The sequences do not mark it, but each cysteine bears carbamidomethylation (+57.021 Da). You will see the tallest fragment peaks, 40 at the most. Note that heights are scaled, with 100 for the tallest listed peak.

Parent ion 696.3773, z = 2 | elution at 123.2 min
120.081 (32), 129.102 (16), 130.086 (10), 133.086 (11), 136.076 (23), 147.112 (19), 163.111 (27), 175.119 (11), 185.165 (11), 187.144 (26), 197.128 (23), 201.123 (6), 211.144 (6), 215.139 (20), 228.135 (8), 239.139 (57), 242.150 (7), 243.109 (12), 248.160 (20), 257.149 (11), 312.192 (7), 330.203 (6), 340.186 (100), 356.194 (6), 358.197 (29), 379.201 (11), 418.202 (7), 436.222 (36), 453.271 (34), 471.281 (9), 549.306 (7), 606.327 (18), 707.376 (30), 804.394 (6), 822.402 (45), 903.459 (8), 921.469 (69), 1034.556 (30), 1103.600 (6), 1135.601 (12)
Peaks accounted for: 147.112 (y1), 248.160 (y2), 379.201 (y3), 436.222 (y4), 549.306 (y5), 606.327 (y6), 707.376 (y7), 822.402 (y8), 921.469 (y9), 1034.556 (y10), 1135.601 (y11), 257.149 (b2), 358.197 (b3), 471.281 (b4), 129.102 (y1-H2O), 130.086 (y1-NH3), 804.394 (y8-H2O), 903.459 (y9-H2O), 239.139 (b2-H2O), 340.186 (b3-H2O), 453.271 (b4-H2O), 330.203 (a3), 187.144 (internal-LT-CO), 197.128 (internal-LT-H2O), 215.139 (internal-LT), 228.135 (internal-GIG)
Candidate: [Acetyl]-TLTIVDTGIGMTK
P(correct): 0.45
Lower-ranked matches: [Acetyl]-TLTLVDTGIGMTK [0.45]
These differ only by I and L, which have the same mass.
Neutral mass: 1390.740 Da

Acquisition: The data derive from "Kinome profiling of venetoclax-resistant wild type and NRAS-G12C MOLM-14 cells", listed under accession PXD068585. The sample under study is from Homo sapiens. The sample: strain: MOLM-14; material: cells; genotype: NRAS G12C; extract: multiplexed kinase inhibitor bead enrichment. The proteins had been digested by trypsin. Instrument = Q Exactive HF; fragmentation = HCD.